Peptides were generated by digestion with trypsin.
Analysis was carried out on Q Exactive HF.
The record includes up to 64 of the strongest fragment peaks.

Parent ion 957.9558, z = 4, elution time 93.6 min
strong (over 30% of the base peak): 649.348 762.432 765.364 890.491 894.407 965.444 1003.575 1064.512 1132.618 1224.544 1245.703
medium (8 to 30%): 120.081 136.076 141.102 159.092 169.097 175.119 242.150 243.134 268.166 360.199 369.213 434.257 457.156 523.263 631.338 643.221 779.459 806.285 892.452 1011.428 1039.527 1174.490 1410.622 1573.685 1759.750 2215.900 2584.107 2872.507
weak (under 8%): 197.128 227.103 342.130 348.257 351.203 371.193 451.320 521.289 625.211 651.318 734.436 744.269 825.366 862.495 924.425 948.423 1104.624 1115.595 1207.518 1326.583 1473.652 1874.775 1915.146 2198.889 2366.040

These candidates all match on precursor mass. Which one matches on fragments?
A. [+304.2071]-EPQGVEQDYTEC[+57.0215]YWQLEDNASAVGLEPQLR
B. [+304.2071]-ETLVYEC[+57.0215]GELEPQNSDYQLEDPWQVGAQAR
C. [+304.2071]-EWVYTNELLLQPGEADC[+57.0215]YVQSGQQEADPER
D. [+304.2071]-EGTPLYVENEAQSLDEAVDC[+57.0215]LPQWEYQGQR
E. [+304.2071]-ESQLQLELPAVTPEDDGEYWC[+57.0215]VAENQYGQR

It's E: [+304.2071]-ESQLQLELPAVTPEDDGEYWC[+57.0215]VAENQYGQR.

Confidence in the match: near certain
Matched peaks: 175.119 [y_1], 360.199 [y_3], 523.263 [y_4], 651.318 [y_5], 765.364 [y_6], 894.407 [y_7], 965.444 [y_8], 1064.512 [y_9], 1224.544 [y_10], 1410.622 [y_11], 1573.685 [y_12], 1759.750 [y_14], 1874.775 [y_15], 2215.900 [y_18], 2584.107 [y_22], 434.257 [b_1], 521.289 [b_2], 649.348 [b_3], 762.432 [b_4], 890.491 [b_5], 1003.575 [b_6], 1132.618 [b_7], 1245.703 [b_8], 948.423 [y_8-NH3], 1207.518 [y_10-NH3], 2198.889 [y_18-NH3], 631.338 [b_3-H2O], 1115.595 [b_7-NH3], 734.436 [a_4], 862.495 [a_5], 1104.624 [a_7], 141.102 [internal PA-CO], 169.097 [internal PA], 227.103 [internal PE], 242.150 [internal QL], 243.134 [internal LE], 268.166 [internal PAV], 342.130 [internal PED], 369.213 [internal PAVT], 371.193 [internal QLE], 457.156 [internal PEDD], 643.221 [internal PEDDGE], 136.076 [immonium Y], 159.092 [immonium W]